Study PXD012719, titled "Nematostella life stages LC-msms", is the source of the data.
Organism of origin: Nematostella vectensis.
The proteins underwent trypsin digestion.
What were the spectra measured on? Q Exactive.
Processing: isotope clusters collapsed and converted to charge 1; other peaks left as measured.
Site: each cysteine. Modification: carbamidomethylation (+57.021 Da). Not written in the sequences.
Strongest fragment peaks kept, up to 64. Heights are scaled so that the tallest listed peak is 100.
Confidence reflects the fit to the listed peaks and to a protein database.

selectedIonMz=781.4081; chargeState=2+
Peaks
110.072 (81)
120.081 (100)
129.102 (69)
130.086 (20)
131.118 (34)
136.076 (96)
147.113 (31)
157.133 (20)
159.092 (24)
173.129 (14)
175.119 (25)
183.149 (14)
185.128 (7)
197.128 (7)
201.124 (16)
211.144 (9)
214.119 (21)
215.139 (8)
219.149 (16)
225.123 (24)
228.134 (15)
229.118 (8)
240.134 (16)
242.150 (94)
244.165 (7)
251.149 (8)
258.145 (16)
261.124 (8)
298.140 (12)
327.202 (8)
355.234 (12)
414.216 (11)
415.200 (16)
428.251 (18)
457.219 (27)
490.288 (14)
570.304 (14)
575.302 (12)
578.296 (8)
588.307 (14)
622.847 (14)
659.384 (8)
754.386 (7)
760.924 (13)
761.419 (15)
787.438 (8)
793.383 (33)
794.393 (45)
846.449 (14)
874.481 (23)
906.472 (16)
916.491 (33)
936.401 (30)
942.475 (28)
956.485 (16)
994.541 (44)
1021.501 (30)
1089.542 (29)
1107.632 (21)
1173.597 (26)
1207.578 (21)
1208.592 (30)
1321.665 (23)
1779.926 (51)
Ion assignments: 129.102 -> y1-18, 130.086 -> y1-17, 136.076 -> imm(Y), 147.113 -> y1, 159.092 -> imm(W), 225.123 -> b2-17, 242.150 -> b2, 258.145 -> y2-18, 355.234 -> b3, 415.200 -> LWD internal, 793.383 -> y6, 906.472 -> y7, 1021.501 -> y8, 1207.578 -> y9
What it could be:
1) LQLWDIPYWAEK 0.99
Modified residues: none
Elemental formula: C77H108N16O19
Calculated monoisotopic mass: 1560.7977 Da
Mass error: +2.5 ppm
Matched intensity: 32%
Cleavages seen: 6 of 11
Precursor neutral mass: 1560.802 Da